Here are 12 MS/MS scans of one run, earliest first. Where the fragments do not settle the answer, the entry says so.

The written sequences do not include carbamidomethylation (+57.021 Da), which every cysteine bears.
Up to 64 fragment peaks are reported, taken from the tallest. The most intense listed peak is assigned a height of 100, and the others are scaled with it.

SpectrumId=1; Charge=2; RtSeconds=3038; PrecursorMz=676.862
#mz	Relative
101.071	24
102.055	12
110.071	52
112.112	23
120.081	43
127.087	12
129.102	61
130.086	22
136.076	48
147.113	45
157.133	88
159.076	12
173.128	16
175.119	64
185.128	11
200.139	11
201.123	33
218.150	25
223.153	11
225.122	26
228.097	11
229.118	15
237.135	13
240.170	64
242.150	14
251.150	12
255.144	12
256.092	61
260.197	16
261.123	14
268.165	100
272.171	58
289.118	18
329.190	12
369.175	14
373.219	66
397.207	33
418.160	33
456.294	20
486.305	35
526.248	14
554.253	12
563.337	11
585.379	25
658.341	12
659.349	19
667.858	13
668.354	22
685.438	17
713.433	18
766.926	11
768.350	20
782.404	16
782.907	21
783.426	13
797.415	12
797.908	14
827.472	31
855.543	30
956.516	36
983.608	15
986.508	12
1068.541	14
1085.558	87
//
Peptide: [+26.0157]-LQEENQVITPR
Estimated confidence: fairly high, 90%
Other contenders: nothing close
Modifications: an acetaldehyde adduct on the N-terminus
Share of listed intensity explained: 42%
Bond coverage: 9 of 10
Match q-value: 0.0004
Precursor neutral mass: 1351.709 Da
Ion assignments: y1 175.119; y2 272.171; y3 373.219; y4 486.305; y6 713.433; y7 827.472; y8 956.516; y9 1085.558; b2 268.165; b3 397.207; b4 526.248; b6 768.350; y2-NH3 255.144; a1 112.112; a2 240.170; p-H2O 2+ 667.858; p-NH3 2+ 668.354; imm Q 101.071; imm E 102.055

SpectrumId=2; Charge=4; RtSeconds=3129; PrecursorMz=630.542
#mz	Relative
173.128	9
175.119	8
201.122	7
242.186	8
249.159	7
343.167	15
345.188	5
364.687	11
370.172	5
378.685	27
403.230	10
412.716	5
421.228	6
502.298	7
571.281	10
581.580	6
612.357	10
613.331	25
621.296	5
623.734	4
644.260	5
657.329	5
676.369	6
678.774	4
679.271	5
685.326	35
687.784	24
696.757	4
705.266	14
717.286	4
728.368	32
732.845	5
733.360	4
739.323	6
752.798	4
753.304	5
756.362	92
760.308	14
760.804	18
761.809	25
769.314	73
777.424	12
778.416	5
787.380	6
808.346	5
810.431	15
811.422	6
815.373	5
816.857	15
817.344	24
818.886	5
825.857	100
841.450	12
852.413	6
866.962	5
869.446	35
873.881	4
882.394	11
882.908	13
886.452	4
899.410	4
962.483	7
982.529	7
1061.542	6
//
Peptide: TSRPENAIIYSNNEDFQVGQAK with a calcium ion in place of two protons (+37.947 Da) (unlocalised)
Estimated confidence: fairly high, 90%
Other contenders: nothing close
Precursor neutral mass: 2518.139 Da
Ion assignments: y4 403.230; y5 502.298; y7 777.424; y11 2+ 644.260; y12 2+ 687.784; y13 2+ 769.314; y14 2+ 825.857; y15 2+ 882.394; b3 345.188; b5 571.281; b6 685.326; b6 2+ 343.167; b7 756.362; b7 2+ 378.685; b8 869.446; b9 982.529; y2-NH3 201.122; y6-NH3 613.331; y12-H2O 2+ 678.774; y12-NH3 2+ 679.271; y13-H2O 2+ 760.308; y13-NH3 2+ 760.804; y14-H2O 2+ 816.857; y14-NH3 2+ 817.344; y15-NH3 2+ 873.881; b7-NH3 2+ 370.172; b8-NH3 852.413; a6 657.329; a7 728.368; a8 841.450

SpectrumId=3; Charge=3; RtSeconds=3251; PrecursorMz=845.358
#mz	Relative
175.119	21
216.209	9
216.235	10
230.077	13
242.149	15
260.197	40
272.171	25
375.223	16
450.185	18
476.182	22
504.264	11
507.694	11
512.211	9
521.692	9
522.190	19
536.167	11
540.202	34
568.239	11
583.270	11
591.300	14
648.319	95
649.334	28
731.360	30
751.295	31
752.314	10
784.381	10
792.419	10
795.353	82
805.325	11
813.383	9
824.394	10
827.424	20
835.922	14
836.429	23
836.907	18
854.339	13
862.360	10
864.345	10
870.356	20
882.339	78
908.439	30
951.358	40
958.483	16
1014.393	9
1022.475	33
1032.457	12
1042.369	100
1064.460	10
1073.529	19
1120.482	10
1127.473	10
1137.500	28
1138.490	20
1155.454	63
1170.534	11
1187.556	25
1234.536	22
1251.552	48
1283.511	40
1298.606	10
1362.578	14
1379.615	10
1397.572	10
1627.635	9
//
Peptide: [+42.0106]-DGTSHPNMCLQNDNLM[+15.9949]GSEDLK
Estimated confidence: low, 55%
Other contenders: nothing close
Precursor neutral mass: 2533.052 Da
Ion assignments: y2 260.197; y3 375.223; y4 504.264; y5 591.300; y6 648.319; y7 795.353; y8 908.439; y9 1022.475; y10 1137.500; y11 1251.552; y12 1379.615; b5 540.202; b7 751.295; b8 882.339; b9 1042.369; b9 2+ 521.692; b10 1155.454; b11 1283.511; b12 1397.572; b15 2+ 870.356; y7-CH4SO 731.360; y9-CH4SO 958.483; y10-NH3 1120.482; y11-CH4SO 1187.556; y11-NH3 1234.536; y12-NH3 1362.578; b5-H2O 522.190; a5 512.211; a8 854.339; internal ND 230.077; internal LQ 242.149

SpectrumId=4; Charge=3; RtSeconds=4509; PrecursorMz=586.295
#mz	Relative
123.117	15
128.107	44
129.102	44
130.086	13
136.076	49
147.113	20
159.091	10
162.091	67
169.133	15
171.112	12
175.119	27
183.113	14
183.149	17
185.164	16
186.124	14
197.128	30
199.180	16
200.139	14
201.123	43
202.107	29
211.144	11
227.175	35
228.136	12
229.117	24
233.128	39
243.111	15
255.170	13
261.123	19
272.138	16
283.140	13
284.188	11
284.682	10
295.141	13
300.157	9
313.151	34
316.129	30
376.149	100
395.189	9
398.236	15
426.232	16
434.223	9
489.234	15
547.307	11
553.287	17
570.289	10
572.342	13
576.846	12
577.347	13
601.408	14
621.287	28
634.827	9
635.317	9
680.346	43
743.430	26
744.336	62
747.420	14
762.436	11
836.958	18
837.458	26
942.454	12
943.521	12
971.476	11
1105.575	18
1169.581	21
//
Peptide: [+42.0106]-FADIVPTNLPHM[+15.9949]TSR
Estimated confidence: medium, 65%
Other contenders: [+42.0106]-FADIVPTNLPH[+15.9949]MTSR (very low, 5%)
The doubt is over which residue is modified.
Precursor neutral mass: 1755.863 Da
Ion assignments, taking the likeliest candidate: y1 175.119; y6 744.336; y8 971.476; y10 1169.581; y11 2+ 634.827; b2 261.123; b3 376.149; b4 489.234; y6-CH4SO 680.346; y10-CH4SO 1105.575; b2-H2O 243.111; b5-H2O 570.289; a1 162.091; a2 233.128; internal PTN-H2O 295.141; internal ADI 300.157; internal PTN 313.151; internal PTNL 426.232

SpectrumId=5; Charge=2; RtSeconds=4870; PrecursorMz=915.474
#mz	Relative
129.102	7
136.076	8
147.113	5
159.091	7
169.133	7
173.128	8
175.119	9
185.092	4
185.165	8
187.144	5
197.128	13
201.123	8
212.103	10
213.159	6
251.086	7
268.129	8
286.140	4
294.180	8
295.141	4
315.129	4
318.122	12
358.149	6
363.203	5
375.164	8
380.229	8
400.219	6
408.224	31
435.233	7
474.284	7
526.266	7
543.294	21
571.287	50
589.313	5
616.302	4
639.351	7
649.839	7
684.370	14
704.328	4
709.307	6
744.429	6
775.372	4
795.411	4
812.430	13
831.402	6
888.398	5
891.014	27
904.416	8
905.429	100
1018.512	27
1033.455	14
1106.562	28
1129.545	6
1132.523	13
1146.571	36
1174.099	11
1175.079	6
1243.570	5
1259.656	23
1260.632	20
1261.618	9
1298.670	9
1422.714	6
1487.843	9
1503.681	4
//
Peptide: [+26.0157]-LGPNYLQIPVNCPYR
Estimated confidence: fairly high, 90%
Other contenders: nothing close
Modifications: an acetaldehyde adduct on the N-terminus
Share of listed intensity explained: 55%
Bond coverage: 10 of 14
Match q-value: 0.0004
Precursor neutral mass: 1828.933 Da
Ion assignments: y1 175.119; y3 435.233; y5 709.307; y7 905.429; y8 1018.512; y9 1146.571; y10 1259.656; y11 1422.714; b2 197.128; b3 294.180; b4 408.224; b5 571.287; b6 684.370; b7 812.430; y7-NH3 888.398; y9-NH3 1129.545; a2 169.133; a4 380.229; a5 543.294; internal PN 212.103; internal PNY 375.164; imm Y 136.076

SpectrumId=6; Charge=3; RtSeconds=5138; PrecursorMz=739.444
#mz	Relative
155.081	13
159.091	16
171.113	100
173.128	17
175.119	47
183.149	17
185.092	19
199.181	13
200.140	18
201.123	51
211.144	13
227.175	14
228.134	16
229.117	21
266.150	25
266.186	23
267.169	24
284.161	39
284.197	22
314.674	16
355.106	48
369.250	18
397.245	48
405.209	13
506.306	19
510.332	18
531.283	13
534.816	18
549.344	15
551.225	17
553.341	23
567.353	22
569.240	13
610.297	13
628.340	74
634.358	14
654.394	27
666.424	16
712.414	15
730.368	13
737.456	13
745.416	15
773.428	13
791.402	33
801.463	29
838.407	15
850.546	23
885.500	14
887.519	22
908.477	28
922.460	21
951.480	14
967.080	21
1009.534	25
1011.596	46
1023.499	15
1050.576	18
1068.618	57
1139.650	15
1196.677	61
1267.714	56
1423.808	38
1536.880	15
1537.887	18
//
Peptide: [+42.0106]-LKPSVIIGVAGAGPLFTHGVIK
Estimated confidence: medium, 80%
Other contenders: LK[+42.0106]PSVIIGVAGAGPLFTHGVIK (very low, 5%)
The doubt is over which residue is modified.
Precursor neutral mass: 2215.310 Da
Ion assignments, taking the likeliest candidate: y5 553.341; y6 654.394; y7 801.463; y9 1011.596; y9 2+ 506.306; y10 1068.618; y10 2+ 534.816; y11 1139.650; y12 1196.677; y13 1267.714; y13 2+ 634.358; y15 1423.808; y15 2+ 712.414; y16 1536.880; y20 2+ 967.080; b2 284.197; b5 567.353; b8 850.546; b2-H2O 266.186; b2-NH3 267.169; b5-H2O 549.344; internal GVA 228.134; internal PSV-H2O 266.150; internal PSV 284.161; internal PSVI 397.245; internal PSVII 510.332; y16 13C 1537.887

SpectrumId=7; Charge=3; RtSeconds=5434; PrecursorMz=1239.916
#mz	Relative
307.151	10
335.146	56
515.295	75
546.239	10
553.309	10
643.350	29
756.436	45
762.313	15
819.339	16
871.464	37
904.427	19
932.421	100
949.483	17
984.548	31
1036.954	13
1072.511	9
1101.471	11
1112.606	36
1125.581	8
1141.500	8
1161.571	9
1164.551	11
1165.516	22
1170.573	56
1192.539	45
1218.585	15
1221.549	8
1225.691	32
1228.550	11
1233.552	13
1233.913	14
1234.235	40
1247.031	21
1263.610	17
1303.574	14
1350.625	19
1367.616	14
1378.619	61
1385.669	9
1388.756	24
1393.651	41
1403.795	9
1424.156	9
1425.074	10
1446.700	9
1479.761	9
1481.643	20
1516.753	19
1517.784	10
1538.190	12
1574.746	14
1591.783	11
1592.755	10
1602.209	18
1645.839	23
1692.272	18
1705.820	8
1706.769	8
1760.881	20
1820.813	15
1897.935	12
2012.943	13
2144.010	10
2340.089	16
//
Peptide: none found
Precursor neutral mass: 3716.726 Da

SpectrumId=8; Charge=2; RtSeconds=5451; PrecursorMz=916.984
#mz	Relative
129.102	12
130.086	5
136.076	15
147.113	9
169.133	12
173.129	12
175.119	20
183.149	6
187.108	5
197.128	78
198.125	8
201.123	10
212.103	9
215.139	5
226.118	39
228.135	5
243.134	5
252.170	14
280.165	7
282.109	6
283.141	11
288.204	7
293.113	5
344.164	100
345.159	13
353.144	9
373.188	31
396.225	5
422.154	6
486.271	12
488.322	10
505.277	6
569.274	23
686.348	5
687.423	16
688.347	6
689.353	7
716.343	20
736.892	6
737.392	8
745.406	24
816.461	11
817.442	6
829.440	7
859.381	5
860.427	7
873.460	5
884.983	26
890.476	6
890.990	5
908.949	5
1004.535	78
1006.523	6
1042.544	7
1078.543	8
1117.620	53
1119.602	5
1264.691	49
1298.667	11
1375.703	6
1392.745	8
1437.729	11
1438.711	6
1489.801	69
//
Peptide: [+26.0157]-LGM[+15.9949]PQFLSTEAQSLLR
Estimated confidence: fairly high, 90%
Other contenders: nothing close
Modifications: an acetaldehyde adduct on the N-terminus and oxidation on M3
Share of listed intensity explained: 74%
Bond coverage: 11 of 15
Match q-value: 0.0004
Precursor neutral mass: 1831.953 Da
Ion assignments: y1 175.119; y2 288.204; y4 488.322; y6 687.423; y7 816.461; y9 1004.535; y10 1117.620; y11 1264.691; y12 1392.745; y13 1489.801; y13 2+ 745.406; b2 197.128; b3 344.164; b5 569.274; b6 716.343; y13-NH3 2+ 736.892; b3-CH4SO 280.165; b5-CH4SO 505.277; a2 169.133; a6 688.347; p-CH4SO 2+ 884.983; internal LS-CO 173.129; internal PQ-CO 198.125; internal LS 201.123; internal PQ 226.118; internal PQF 373.188; internal PQFL 486.271; y13-NH3 2+ 13C 737.392

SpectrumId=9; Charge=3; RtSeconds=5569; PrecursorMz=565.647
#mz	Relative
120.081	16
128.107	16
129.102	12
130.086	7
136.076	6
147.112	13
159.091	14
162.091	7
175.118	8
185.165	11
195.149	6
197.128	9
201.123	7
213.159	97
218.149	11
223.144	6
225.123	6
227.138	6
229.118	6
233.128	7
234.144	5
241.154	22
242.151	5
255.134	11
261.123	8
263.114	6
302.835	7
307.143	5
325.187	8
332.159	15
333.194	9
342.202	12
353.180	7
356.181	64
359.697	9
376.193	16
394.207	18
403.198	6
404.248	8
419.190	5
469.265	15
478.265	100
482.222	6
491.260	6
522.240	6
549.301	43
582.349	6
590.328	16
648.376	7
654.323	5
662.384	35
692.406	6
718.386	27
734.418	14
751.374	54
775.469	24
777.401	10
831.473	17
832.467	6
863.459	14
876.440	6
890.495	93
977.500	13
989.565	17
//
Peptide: [+42.0106]-THLPVQLLPSSFWK
Estimated confidence: fairly high, 85%
Other contenders: nothing close
Modifications: acetylation on the N-terminus
Share of listed intensity explained: 24%
Bond coverage: 9 of 13
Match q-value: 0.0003
Precursor neutral mass: 1693.919 Da
Ion assignments: y1 147.112; y2 333.194; y5 654.323; y6 751.374; y6 2+ 376.193; b3 394.207; b4 491.260; b5 590.328; b6 718.386; b6 2+ 359.697; b7 831.473; y1-H2O 129.102; y1-NH3 130.086; b2-H2O 263.114; internal PVQ 325.187; internal PSSF 419.190; imm F 120.081; imm W 159.091

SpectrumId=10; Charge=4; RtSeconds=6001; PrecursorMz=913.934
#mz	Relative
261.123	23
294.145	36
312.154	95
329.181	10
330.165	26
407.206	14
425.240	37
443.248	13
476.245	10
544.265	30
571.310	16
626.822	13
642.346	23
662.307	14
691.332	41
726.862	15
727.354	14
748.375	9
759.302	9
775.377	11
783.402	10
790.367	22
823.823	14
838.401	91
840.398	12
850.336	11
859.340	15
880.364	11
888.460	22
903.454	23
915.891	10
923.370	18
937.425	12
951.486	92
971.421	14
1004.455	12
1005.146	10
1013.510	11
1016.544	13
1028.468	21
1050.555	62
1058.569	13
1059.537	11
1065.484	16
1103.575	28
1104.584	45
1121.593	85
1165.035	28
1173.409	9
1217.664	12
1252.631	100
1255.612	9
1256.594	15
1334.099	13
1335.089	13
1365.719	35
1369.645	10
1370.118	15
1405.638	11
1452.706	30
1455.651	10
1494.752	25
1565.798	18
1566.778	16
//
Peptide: [+42.0106]-ISSIQATTAAGSGHPTSCCSAAEIMAVLFFHTMR
Estimated confidence: fairly high, 90%
Other contenders: nothing close
Modifications: acetylation on the N-terminus
Share of listed intensity explained: 61%
Bond coverage: 18 of 33
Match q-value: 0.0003
Precursor neutral mass: 3651.707 Da
Ion assignments: y3 407.206; y4 544.265; y5 691.332; y6 838.401; y7 951.486; y7 2+ 476.245; y8 1050.555; y9 1121.593; y10 1252.631; y10 2+ 626.822; y11 1365.719; y12 1494.752; y13 1565.798; y13 2+ 783.402; y20 2+ 1165.035; y24 2+ 1334.099; y27 2+ 1455.651; y28 3+ 1004.455; b3 330.165; b4 443.248; b5 571.310; b6 642.346; y9-H2O 1103.575; b3-H2O 312.154; b4-H2O 425.240; internal SIQ 329.181

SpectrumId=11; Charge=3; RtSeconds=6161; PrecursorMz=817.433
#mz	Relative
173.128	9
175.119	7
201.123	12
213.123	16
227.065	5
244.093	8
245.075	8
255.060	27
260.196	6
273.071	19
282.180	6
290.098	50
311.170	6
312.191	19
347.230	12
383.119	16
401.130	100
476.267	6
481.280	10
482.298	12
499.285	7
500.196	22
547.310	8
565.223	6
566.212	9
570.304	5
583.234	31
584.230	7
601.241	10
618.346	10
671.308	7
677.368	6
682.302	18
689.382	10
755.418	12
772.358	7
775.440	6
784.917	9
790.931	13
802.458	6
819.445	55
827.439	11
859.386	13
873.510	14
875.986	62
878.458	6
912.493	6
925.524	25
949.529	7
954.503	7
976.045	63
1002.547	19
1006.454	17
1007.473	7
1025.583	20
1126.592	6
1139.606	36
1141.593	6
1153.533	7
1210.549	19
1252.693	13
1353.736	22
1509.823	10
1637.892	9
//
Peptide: [+42.0106]-DDQVTVIGAGVTLHEALAAAESLK
Estimated confidence: medium, 75%
Other contenders: nothing close
Precursor neutral mass: 2449.277 Da
Ion assignments: y2 260.196; y3 347.230; y4 476.267; y5 547.310; y6 618.346; y7 689.382; y8 802.458; y9 873.510; y10 1002.547; y11 1139.606; y11 2+ 570.304; y12 1252.693; y13 1353.736; y13 2+ 677.368; y15 1509.823; y15 2+ 755.418; y16 2+ 790.931; y17 1637.892; y17 2+ 819.445; y18 2+ 875.986; y19 2+ 925.524; y20 2+ 976.045; y21 2+ 1025.583; b2 273.071; b3 401.130; b4 500.196; b5 601.241; b2-H2O 255.060; b3-H2O 383.119; b5-H2O 583.234; b5-NH3 584.230; b6-H2O 682.302; a2 245.075; internal VT-CO 173.128; internal VT 201.123; internal DQ 244.093

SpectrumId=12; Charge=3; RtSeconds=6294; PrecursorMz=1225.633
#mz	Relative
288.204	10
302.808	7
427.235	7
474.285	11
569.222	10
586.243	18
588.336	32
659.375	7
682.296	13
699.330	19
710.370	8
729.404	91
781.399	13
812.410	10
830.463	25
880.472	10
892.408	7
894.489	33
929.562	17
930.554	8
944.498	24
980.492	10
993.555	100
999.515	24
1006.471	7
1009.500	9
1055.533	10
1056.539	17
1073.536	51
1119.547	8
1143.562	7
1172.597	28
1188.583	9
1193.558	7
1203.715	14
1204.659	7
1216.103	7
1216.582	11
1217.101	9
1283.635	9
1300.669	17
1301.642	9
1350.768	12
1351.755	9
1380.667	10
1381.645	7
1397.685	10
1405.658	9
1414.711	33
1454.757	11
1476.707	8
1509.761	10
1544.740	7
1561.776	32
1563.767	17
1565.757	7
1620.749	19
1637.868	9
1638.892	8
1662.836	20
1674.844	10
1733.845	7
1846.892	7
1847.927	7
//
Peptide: LALM[+15.9949]HGAALVPIFSFGENNLFNQVENTPGTWLR at M+2
Estimated confidence: fairly high, 85%
Other contenders: LALMH[+15.9949]GAALVPIFSFGENNLFNQVENTPGTWLR at M+2 (very low, 10%)
The doubt is over which residue is modified.
Modifications: oxidation on M4
Share of listed intensity explained: 60%
Bond coverage: 17 of 32
Precursor neutral mass: 3673.877 Da (M+2 peak)
Ion assignments, taking the likeliest candidate: y2 288.204; y3 474.285; y6 729.404; y7 830.463; y8 944.498; y9 1073.536; y10 1172.597; y11 1300.669; y12 1414.711; y13 1561.776; y14 1674.844; b7 710.370; b8 781.399; b9 894.489; b10 993.555; b12 1203.715; b13 1350.768; b20 2+ 1056.539; y9-H2O 1055.533; y11-NH3 1283.635; y12-NH3 1397.685; y12-NH3 2+ 699.330; y13-NH3 1544.740; b4-H2O 427.235; b10-CH4SO 929.562

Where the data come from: The biological source of the sample is Mus musculus. The sample: strain: C57BL/6; material: jejunum enterocytes. Proteins were cut into peptides with trypsin. Method used for fragmentation: HCD.